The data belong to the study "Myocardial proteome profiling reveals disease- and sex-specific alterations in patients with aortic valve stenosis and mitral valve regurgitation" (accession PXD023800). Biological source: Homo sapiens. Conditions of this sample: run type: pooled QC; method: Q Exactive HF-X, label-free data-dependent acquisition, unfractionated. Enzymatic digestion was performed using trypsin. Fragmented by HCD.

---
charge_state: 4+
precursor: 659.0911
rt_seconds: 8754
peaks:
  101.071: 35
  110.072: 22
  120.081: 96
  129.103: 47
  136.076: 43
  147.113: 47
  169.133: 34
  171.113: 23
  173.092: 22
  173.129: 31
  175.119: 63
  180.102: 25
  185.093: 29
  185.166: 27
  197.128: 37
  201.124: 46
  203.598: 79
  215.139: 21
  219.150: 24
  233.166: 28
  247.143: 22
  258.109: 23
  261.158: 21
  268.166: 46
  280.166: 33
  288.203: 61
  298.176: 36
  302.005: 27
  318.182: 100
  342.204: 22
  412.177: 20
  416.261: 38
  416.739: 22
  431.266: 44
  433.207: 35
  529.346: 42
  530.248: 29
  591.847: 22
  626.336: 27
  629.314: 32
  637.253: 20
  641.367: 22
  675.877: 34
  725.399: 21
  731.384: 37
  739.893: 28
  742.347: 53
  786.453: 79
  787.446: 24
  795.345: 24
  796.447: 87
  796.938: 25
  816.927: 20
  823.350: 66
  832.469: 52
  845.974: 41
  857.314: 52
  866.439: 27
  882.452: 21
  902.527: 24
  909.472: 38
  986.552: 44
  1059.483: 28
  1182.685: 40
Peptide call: AHNMAGP[+15.9949]GAPVTTTEPVTVQEILQR
Certainty: moderate
Lower-ranked matches: AHNM[+15.9949]AGPGAPVTTTEPVTVQEILQR (very weak)
Protein: Myosin-binding protein C, cardiac-type (MYBPC3, Q14896)
Position in protein: 946-970
Protein's organism: Homo sapiens
Precursor neutral mass: 2632.335 Da
Identified fragments for the leading candidate: 101.071: imm. Q; 110.072: imm. H; 175.119: y1; 412.177: b9²⁺; 416.261: y3; 529.346: y4; 591.847: y10²⁺; 641.367: y5-NH3; 786.453: y6; 823.350: b9; 986.552: y8; 1182.685: y10